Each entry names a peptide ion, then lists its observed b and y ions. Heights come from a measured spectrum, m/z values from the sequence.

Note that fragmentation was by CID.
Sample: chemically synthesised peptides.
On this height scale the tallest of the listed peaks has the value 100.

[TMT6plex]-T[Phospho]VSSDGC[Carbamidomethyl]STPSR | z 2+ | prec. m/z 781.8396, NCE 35
  359.204/7 "y3"
  411.184/9 "b1"
  460.251/3 "y4"
  510.253/2 "b2"
  547.283/3 "y5"
  597.285/1 "b3"
  684.317/3 "b4"
  707.314/2 "y6"
  764.336/100 "y7"
  799.344/21 "b5"
  879.362/5 "y8"
  966.395/9 "y9"
  1016.396/2 "b7"
  1053.427/19 "y10"
  1152.495/21 "y11"

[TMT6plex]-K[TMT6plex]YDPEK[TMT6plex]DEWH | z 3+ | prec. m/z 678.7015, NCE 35
  294.218/1 "b1²⁺"
  342.156/2 "y2"
  375.749/2 "b2²⁺"
  433.263/100 "b3²⁺"
  471.199/2 "y3"
  472.245/2 "y5²⁺"
  481.789/1 "b4²⁺"
  536.767/1 "y6²⁺"
  546.310/3 "b5²⁺"
  585.293/36 "y7²⁺"
  586.226/7 "y4"
  587.428/2 "b1"
  642.807/7 "y8²⁺"
  782.453/12 "b7²⁺"
  846.974/19 "b8²⁺"
  865.518/28 "b3"
  940.014/30 "b9²⁺"
  943.484/2 "y5"
  1169.579/38 "y7"

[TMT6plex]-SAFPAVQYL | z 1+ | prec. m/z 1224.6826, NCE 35
  388.239/14 "b2"
  535.308/74 "b3"
  632.361/7 "b4"
  690.382/27 "y6"
  703.398/52 "b5"
  802.466/90 "b6"
  837.451/13 "y7"
  908.488/2 "y8"
  930.525/100 "b7"
  1093.588/87 "b8"

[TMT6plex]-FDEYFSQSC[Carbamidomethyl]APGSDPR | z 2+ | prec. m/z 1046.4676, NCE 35
  492.266/7 "b2"
  621.308/3 "b3"
  628.305/3 "y6"
  784.371/3 "b4"
  931.440/6 "b5"
  946.405/3 "y9"
  1018.472/3 "b6"
  1146.531/3 "b7"
  1161.495/3 "y11"
  1233.562/3 "b8"
  1308.564/2 "y12"
  1393.593/4 "b9"
  1464.630/12 "b10"
  1471.627/2 "y13"
  1600.670/4 "y14"
  1715.697/1 "y15"
  1820.764/100 "b14"

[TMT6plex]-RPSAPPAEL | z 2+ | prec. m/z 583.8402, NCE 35
  321.200/2 "b4²⁺"
  369.727/13 "b5²⁺"
  386.271/8 "b1"
  418.253/14 "b6²⁺"
  429.234/4 "y4"
  453.772/20 "b7²⁺"
  518.293/100 "b8²⁺"
  526.287/46 "y5"
  570.356/1 "b3"
  597.324/2 "y6"
  641.393/23 "b4"
  738.446/3 "b5"
  781.409/5 "y8"
  906.536/11 "b7"
  1035.578/4 "b8"

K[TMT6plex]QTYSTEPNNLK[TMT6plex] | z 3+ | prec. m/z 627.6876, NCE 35
  375.721/2 "b4²⁺"
  376.276/24 "y1"
  407.753/100 "y5²⁺"
  419.237/2 "b5²⁺"
  469.761/3 "b6²⁺"
  472.274/6 "y6²⁺"
  486.324/3 "b2"
  489.360/8 "y2"
  522.798/8 "y7²⁺"
  534.282/71 "b7²⁺"
  566.314/7 "y8²⁺"
  582.809/4 "b8²⁺"
  587.371/4 "b3"
  603.403/6 "y3"
  696.852/9 "b10²⁺"
  698.370/3 "y10²⁺"
  717.446/2 "y4"
  750.435/5 "b4"
  753.393/31 "b11²⁺"
  814.498/69 "y5"
  837.467/5 "b5"
  938.514/3 "b6"
  943.541/3 "y6"
  1044.589/1 "y7"
  1067.557/34 "b7"
  1131.621/1 "y8"

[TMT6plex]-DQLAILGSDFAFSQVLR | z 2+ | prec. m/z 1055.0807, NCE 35
  345.197/20 "b1"
  387.271/1 "y3"
  473.256/30 "b2"
  515.330/2 "y4"
  585.301/4 "y10²⁺"
  586.340/43 "b3"
  602.362/7 "y5"
  613.812/1 "y11²⁺"
  657.377/88 "b4"
  749.430/7 "y6"
  770.461/86 "b5"
  820.468/9 "y7"
  882.986/4 "y16²⁺"
  883.545/61 "b6"
  940.567/18 "b7"
  967.536/84 "y8"
  1027.599/9 "b8"
  1082.563/9 "y9"
  1142.625/56 "b9"
  1169.595/17 "y10"
  1226.616/100 "y11"
  1289.694/9 "b10"
  1339.700/92 "y12"
  1360.731/11 "b11"
  1452.785/39 "y13"
  1507.799/8 "b12"
  1523.822/38 "y14"
  1594.831/3 "b13"
  1636.906/17 "y15"
  1722.890/3 "b14"
  1764.964/15 "y16"
  1821.958/3 "b15"
  1935.042/5 "b16"

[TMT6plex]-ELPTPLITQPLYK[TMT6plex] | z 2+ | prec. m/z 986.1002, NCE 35
  359.213/33 "b1"
  376.276/13 "y1"
  472.297/53 "b2"
  539.339/14 "y2"
  569.350/6 "b3"
  651.405/4 "y9²⁺"
  652.423/5 "y3"
  670.397/33 "b4"
  749.476/86 "y4"
  750.455/22 "y11²⁺"
  806.997/10 "y12²⁺"
  877.534/11 "y5"
  880.534/22 "b6"
  978.582/19 "y6"
  993.618/15 "b7"
  1091.666/14 "y7"
  1094.666/10 "b8"
  1204.750/9 "y8"
  1222.724/36 "b9"
  1301.803/57 "y9"
  1402.851/7 "y10"
  1432.861/8 "b11"
  1499.903/100 "y11"
  1595.925/13 "b12"
  1612.988/12 "y12"

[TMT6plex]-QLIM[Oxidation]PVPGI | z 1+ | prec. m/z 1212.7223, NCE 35
  358.229/4 "b1"
  471.313/12 "b2"
  584.397/30 "b3"
  629.333/2 "y6"
  731.432/39 "b4"
  828.485/4 "b5"
  855.501/1 "y8"
  927.553/100 "b6"
  1081.628/6 "b8"

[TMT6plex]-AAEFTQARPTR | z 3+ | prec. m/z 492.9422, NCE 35
  175.119/19 "y1"
  187.113/2 "y3²⁺"
  265.164/5 "y4²⁺"
  276.167/3 "y2"
  301.207/19 "b1"
  364.712/5 "y6²⁺"
  372.244/17 "b2"
  373.219/56 "y3"
  415.236/8 "y7²⁺"
  488.770/35 "y8²⁺"
  501.287/98 "b3"
  529.320/6 "y4"
  552.804/33 "b8²⁺"
  553.291/32 "y9²⁺"
  588.810/35 "y10²⁺"
  600.358/5 "y5"
  601.330/8 "b9²⁺"
  648.355/49 "b4"
  651.854/100 "b10²⁺"
  728.416/3 "y6"
  749.403/16 "b5"
  877.462/5 "b6"
  948.499/3 "b7"

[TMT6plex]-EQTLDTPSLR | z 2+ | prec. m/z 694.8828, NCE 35
  359.213/6 "b1"
  472.288/4 "y4"
  487.271/3 "b2"
  573.336/86 "y5"
  588.319/4 "b3"
  701.403/3 "b4"
  801.446/2 "y7"
  816.430/100 "b5"
  902.494/4 "y8"
  917.478/7 "b6"
  1014.531/1 "b7"
  1030.553/4 "y9"
  1101.562/2 "b8"
  1214.647/3 "b9"

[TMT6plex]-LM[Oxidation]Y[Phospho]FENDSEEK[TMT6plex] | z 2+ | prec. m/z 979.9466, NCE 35
  343.254/10 "b1"
  376.276/19 "y1"
  490.290/5 "b2"
  505.318/19 "y2"
  634.361/6 "y3"
  721.393/100 "y4"
  733.319/4 "b3"
  836.420/9 "y5"
  880.388/6 "b4"
  950.463/39 "y6"
  1009.430/10 "b5"
  1079.505/7 "y7"
  1123.473/5 "b6"
  1226.574/7 "y8"
  1238.500/49 "b7"
  1325.532/2 "b8"
  1454.575/5 "b9"
  1469.604/4 "y9"
  1583.617/8 "b10"
  1616.639/4 "y10"

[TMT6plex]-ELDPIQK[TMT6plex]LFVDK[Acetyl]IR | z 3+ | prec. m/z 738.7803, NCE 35
  359.213/3 "b1"
  458.309/13 "y3"
  472.297/2 "b2"
  573.336/2 "y4"
  587.324/49 "b3"
  641.892/5 "b7²⁺"
  645.411/2 "y8²⁺"
  672.404/2 "y5"
  684.377/2 "b4"
  698.434/3 "b8²⁺"
  709.440/4 "y9²⁺"
  771.968/5 "b9²⁺"
  797.461/1 "b5"
  814.508/100 "y11²⁺"
  819.472/4 "y6"
  821.503/5 "b10²⁺"
  872.022/2 "y12²⁺"
  879.016/22 "b11²⁺"
  928.564/3 "y13²⁺"
  932.556/3 "y7"
  964.069/4 "b12²⁺"
  1020.611/5 "b13²⁺"

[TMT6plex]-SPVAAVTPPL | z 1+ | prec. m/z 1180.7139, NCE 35
  513.323/3 "b3"
  584.361/9 "b4"
  655.398/20 "b5"
  754.466/39 "b6"
  855.514/100 "b7"
  864.519/2 "y9"
  952.567/1 "b8"